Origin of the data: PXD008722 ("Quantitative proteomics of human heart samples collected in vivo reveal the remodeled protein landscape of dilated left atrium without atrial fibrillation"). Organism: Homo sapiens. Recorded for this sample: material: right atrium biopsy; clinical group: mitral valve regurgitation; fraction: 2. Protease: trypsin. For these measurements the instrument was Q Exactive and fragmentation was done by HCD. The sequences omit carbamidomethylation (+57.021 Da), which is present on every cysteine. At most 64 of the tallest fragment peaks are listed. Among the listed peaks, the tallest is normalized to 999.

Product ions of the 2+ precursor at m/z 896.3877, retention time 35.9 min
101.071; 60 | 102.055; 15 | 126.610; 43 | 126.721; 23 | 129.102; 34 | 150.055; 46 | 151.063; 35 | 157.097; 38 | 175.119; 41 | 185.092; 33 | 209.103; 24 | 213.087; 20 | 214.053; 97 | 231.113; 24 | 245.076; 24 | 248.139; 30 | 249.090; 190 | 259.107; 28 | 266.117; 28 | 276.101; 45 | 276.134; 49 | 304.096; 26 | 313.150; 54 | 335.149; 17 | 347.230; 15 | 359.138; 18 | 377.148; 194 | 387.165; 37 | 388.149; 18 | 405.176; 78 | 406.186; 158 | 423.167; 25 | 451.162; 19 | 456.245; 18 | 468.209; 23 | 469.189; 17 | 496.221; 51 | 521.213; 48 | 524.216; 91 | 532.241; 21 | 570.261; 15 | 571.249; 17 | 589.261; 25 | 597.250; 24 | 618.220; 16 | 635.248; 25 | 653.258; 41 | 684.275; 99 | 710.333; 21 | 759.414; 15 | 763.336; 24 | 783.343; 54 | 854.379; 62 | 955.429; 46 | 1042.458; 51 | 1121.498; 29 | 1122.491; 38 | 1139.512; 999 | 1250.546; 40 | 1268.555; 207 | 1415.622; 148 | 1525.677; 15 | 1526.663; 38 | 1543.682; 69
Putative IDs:
1) TM(ox)QFEPSTAVYDACR (0.99)
PTMs: oxidation on M2; Chemical formula: C75H114N20O27S2; Theoretical neutral mass: 1790.7604 Da; Protein: Talin-2 (TLN2, Q9Y4G6); Protein positions: 18-32; Neutral mass: 1790.761 Da
Ion assignments:
m/z 1139.512: y10
m/z 1268.555: y11
m/z 377.148: b3
m/z 249.090: b2
m/z 406.186: y3
m/z 1415.622: y12
m/z 684.275: y5
m/z 524.216: b4
m/z 405.176: internal QFE
m/z 1543.682: y13
m/z 854.379: y7
m/z 101.071: immonium Q
m/z 783.343: y6
m/z 313.150: b3-CH4SO
m/z 1042.458: y9
m/z 496.221: a4
m/z 276.134: internal QF
m/z 521.213: y4
m/z 955.429: y8
m/z 276.101: internal M(ox)Q
m/z 175.119: y1
m/z 653.258: b5
m/z 1250.546: y11-H2O
m/z 1122.491: y10-NH3
m/z 1526.663: y13-NH3
m/z 387.165: internal QFE-H2O
m/z 185.092: b2-CH4SO
m/z 248.139: internal QF-CO
m/z 1121.498: y10-H2O
m/z 589.261: b5-CH4SO
m/z 635.248: b5-H2O
m/z 423.167: internal M(ox)QF
m/z 763.336: y13-H2O(2+)
m/z 359.138: b3-H2O
m/z 456.245: internal PSTAV
m/z 335.149: y2
m/z 1525.677: y13-H2O
m/z 102.055: immonium E
m/z 570.261: y10(2+)